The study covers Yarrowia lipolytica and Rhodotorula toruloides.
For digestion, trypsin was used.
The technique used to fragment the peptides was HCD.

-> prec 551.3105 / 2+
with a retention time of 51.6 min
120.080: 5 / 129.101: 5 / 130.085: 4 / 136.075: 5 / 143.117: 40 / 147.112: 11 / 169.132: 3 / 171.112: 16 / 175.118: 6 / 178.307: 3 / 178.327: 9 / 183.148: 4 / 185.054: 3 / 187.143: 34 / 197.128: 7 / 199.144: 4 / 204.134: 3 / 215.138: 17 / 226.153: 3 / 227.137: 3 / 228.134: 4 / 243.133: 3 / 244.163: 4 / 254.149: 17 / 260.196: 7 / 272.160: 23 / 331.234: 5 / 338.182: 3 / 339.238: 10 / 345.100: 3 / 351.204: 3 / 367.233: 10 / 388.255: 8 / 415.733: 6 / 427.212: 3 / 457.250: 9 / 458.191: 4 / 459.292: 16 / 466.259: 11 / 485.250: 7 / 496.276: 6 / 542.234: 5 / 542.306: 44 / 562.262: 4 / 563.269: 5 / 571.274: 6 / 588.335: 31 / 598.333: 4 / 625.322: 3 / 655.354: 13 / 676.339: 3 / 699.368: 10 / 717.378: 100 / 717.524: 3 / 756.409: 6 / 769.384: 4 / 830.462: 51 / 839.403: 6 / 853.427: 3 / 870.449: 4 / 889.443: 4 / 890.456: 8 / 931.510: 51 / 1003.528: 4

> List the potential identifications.
GLTLEEAGAIK (confidence 0.99)

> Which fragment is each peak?
129.101 y1-H2O+ | 130.085 y1-NH3+ | 143.117 a2+ | 147.112 y1+ | 171.112 b2+ | 187.143 internal-LT-CO | 197.128 internal-LT-H2O | 215.138 internal-LT | 243.133 internal-LE | 244.163 a3+ | 254.149 b3-H2O+ | 260.196 y2+ | 272.160 b3+ | 331.234 y3+ | 367.233 b4-H2O+ | 388.255 y4+ | 415.733 y8++ | 457.250 y9-H2O++ | 459.292 y5+ | 466.259 y9++ | 496.276 b5-H2O+ | 542.306 precursor-H2O++ | 588.335 y6+ | 625.322 b6-H2O+ | 699.368 y7-H2O+ | 717.378 y7+ | 830.462 y8+ | 931.510 y9+

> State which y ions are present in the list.
y1, y2, y3, y4, y5, y6, y7, y8 and y9.